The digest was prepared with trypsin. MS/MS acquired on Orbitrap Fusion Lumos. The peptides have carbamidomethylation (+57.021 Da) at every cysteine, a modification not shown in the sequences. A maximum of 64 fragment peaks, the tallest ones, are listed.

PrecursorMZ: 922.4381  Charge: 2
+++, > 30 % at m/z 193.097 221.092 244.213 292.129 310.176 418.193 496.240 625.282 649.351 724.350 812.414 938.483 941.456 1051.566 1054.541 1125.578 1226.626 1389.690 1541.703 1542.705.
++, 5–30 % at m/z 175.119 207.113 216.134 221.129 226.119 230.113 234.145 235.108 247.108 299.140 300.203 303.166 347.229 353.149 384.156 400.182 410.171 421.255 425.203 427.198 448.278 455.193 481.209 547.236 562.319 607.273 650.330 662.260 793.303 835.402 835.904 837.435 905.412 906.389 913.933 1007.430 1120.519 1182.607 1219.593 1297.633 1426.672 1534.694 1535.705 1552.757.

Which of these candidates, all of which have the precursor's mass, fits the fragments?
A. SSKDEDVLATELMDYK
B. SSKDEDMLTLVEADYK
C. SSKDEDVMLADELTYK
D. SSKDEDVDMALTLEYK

B, namely SSKDEDMLTLVEADYK.

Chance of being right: 0.99
Marked peaks: 303.166 b3, 310.176 y2, 400.182 b4-18, 418.193 b4, 425.203 y3, 496.240 y4, 547.236 b5, 607.273 y5-18, 625.282 y5, 662.260 b6, 724.350 y6, 793.303 b7, 835.402 y14(2+), 835.904 y14(2+) 13C, 837.435 y7, 906.389 b8, 938.483 y8, 1007.430 b9, 1051.566 y9, 1120.519 b10, 1182.607 y10, 1219.593 b11, 1297.633 y11, 1426.672 y12, 1534.694 b14, 1535.705 b14 13C, 1541.703 y13, 1542.705 y13 13C